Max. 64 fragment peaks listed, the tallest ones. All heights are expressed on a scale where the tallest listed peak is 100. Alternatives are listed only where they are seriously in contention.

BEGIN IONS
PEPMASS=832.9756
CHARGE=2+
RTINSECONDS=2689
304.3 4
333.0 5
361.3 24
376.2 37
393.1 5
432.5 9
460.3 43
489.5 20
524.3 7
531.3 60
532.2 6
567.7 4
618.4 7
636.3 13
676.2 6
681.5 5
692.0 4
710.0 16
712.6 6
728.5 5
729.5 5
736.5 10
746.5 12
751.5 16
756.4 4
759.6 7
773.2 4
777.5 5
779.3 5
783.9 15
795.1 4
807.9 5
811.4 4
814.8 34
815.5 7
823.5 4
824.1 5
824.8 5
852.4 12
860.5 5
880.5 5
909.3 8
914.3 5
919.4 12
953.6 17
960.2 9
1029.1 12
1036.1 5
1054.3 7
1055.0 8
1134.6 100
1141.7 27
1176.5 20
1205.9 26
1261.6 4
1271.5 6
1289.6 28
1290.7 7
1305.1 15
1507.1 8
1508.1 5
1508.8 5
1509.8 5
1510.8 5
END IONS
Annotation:
  376.2 y1
  489.5 y2
  618.4 y3
  746.5 y4
  1134.6 y7
  567.7 y7²⁺
  1205.9 y8
  361.3 b1
  460.3 b2
  531.3 b3
  756.4 b5
  919.4 b6
  1176.5 b8
  1289.6 b9
  432.5 a2
  824.1 precursor-H2O²⁺
  532.2 b3 M+1
  1290.7 b9 M+1
First choice: (+229.16)-MVAPQYQELK(+229.16)
ID confidence: 0.99
PTMs: a TMT 6/10/11-plex tag on the N-terminus and a TMT 6/10/11-plex tag on K10
Elemental formula: C70[13C]8H127N15[15N]2O20S
Calculated monoisotopic mass: 1663.9373 Da
Error: -0.4 ppm
Backbone bonds with an ion: 8 of 9
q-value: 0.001
Neutral mass: 1663.937 Da

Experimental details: The study covers Homo sapiens and Mus musculus. The sample: material: sorted blood reticulocytes; method: TMT multiplexed, SPS-MS3 with FAIMS; fraction: BPRP fraction 09. For digestion, trypsin was used. Spectra were acquired by CID fragmentation. The fragment scans are low resolution (about ±0.5 m/z).